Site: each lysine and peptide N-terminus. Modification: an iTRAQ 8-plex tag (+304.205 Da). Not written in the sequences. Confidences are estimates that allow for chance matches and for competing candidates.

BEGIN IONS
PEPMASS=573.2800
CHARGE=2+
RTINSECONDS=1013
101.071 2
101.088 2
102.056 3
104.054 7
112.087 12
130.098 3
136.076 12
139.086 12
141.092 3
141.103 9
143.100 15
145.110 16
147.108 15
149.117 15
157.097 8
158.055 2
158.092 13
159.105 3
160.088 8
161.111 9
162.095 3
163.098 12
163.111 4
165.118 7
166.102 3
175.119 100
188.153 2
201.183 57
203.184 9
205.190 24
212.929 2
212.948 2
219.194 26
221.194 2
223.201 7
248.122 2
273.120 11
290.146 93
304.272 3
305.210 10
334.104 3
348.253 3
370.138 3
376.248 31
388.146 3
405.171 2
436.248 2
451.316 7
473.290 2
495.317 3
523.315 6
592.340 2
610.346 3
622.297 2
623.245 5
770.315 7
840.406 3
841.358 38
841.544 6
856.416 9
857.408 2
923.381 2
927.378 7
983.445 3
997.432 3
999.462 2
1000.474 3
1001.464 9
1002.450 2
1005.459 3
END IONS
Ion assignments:
104.05: imm M
112.09: imm R-NH3
158.09: y1-NH3
175.12: y1
273.12: y2-NH3
290.15: y2
305.21: whole tag
334.10: internal-SMD
348.25: a1
376.25: b1
388.15: y3-NH3
405.17: y3
495.32: a2
523.32: b2
592.34: b3-H2O
610.35: b3
623.25: y5
770.32: y6
856.42: b5
Hits:
1. AFSMDDR: 99%
Elemental formula: C41[13C]7H76N13[15N]O16S
Monoisotopic mass: 1144.5490 Da
Mass error: -3.1 ppm
Share of listed intensity explained: 45%
Organism: Acanthochromis polyacanthus

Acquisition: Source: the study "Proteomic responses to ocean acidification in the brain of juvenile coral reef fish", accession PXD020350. Organism: Acanthochromis polyacanthus. Sample details: material: whole brain; time: juvenile, 5 weeks old; extract: protein, tryptic peptides, SCX fractionated; mixed channels: control and elevated CO2 (short-term, long-term, inter-generational) for sensitive and tolerant parental phenotypes. Proteolytic enzyme: trypsin. The instrument used was Q Exactive HF.